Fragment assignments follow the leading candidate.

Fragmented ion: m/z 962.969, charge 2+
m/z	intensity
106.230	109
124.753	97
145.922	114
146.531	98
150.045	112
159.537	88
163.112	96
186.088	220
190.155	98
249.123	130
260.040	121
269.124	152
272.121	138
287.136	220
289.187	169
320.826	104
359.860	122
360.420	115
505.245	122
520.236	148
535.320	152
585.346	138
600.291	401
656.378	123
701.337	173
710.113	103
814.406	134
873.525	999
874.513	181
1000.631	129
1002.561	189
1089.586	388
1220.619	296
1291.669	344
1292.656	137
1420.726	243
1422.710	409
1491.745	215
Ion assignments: 186.09 (b2); 249.12 (int(TF)); 269.12 (b3-H2O); 287.14 (b3); 289.19 (y3); 505.25 (b5); 535.32 (y5); 873.53 (y9); 1002.56 (y10); 1089.59 (y11); 1220.62 (y12); 1291.67 (y13); 1420.73 (y14); 1491.75 (y15)
Rank 1: GQTFAEAMSEPGLAFVAAK (prob. 0.90)
PTMs: none
Theoretical neutral mass: 1923.9400 Da
Share of listed intensity explained: 52%
Backbone bonds with an ion: 11 of 18
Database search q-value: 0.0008

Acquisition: Proteolysis was carried out with trypsin. How were the spectra acquired? On Q Exactive, using HCD.